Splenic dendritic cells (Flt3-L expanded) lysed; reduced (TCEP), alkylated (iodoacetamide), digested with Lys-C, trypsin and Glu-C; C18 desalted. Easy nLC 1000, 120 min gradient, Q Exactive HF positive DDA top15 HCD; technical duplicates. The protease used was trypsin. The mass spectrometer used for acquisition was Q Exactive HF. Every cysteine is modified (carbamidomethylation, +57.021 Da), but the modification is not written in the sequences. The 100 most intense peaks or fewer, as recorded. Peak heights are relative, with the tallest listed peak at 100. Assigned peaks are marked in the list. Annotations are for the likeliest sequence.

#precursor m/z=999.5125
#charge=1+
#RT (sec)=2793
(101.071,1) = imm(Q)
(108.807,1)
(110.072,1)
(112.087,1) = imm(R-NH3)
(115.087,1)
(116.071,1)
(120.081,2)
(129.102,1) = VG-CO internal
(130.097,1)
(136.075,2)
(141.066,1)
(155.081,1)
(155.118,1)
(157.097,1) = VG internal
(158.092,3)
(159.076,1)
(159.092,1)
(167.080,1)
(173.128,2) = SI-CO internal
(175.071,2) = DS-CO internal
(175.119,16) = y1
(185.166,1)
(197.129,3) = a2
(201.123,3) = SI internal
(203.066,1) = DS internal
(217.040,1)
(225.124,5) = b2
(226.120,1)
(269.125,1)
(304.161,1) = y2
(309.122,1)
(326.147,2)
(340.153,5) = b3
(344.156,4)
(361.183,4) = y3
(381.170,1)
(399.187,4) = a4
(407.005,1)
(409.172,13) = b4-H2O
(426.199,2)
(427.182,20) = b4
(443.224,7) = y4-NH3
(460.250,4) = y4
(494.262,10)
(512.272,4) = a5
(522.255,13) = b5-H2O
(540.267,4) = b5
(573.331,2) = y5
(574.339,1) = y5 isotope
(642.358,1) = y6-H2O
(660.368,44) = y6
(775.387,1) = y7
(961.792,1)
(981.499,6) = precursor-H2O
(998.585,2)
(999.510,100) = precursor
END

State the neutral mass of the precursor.
998.505 Da, the result of (m/z minus 1.00728) times 1.

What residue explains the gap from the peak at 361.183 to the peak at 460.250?
The distance between the peaks is 99.067, which fits the residue mass of valine (V), 99.068.

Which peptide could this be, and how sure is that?
[-17.0265]-QLDSIVGER
How sure: very strong, 99%
Alternative assignments: none close

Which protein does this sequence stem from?
Keratin, type II cytoskeletal 5 (KRT5, P13647, Homo sapiens), residues 229 to 237 (shared; other genes: 1).